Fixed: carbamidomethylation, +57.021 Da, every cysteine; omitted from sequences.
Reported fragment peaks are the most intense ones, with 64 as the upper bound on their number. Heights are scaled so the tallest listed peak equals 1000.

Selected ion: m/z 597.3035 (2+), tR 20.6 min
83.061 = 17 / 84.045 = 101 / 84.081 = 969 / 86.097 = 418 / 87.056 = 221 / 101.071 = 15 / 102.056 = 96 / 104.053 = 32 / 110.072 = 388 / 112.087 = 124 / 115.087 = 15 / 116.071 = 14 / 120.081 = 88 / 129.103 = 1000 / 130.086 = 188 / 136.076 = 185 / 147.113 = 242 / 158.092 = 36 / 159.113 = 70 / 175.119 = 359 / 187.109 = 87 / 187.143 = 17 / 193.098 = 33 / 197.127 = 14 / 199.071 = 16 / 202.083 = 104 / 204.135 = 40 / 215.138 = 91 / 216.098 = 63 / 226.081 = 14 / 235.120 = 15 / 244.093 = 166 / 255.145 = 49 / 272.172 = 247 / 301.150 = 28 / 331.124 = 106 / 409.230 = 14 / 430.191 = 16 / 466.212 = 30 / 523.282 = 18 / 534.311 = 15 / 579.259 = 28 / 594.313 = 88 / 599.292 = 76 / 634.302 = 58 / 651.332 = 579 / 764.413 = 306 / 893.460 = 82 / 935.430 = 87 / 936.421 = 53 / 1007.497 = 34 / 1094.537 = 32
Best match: VSNELGANHPR (high, 99%)
Calculated mass: 1192.5949 Da
Intensity explained: 55%
Backbone bonds with an ion: 10 of 10
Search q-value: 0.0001
Precursor neutral mass: 1192.592 Da
Explained peaks: {"y6": 651.332, "imm L/I": 86.097, "imm H": 110.072, "y1": 175.119, "y7": 764.413, "y2": 272.172, "imm N": 87.056, "internal NE": 244.093, "imm R-NH3": 112.087, "internal SNE": 331.124, "internal SN": 202.083, "imm E-H2O": 84.045, "imm E": 102.056, "y5": 594.313, "b2": 187.109, "y8": 893.460, "a2": 159.113, "internal NE-CO": 216.098, "y6-NH3": 634.302, "y2-NH3": 255.145, "y1-NH3": 158.092, "y9": 1007.497, "y10": 1094.537, "b3": 301.150, "y4": 523.282, "b4": 430.191, "internal HP": 235.120, "internal NE-H2O": 226.081, "y3": 409.230}

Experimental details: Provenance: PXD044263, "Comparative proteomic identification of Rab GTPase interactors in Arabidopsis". Organism(s): Arabidopsis thaliana. Sample conditions: strain: Col-0; material: roots; treatment: naphthyl acetic acid; dose: 5 µM; time: 3 days after treatment (17 days growth); medium: 0.3x Murashige and Skoog, 1% sucrose, liquid; extract: anti-GFP co-immunoprecipitation of crosslinked microsomes. Digestion of the proteins employed trypsin. Source instrument: Q Exactive.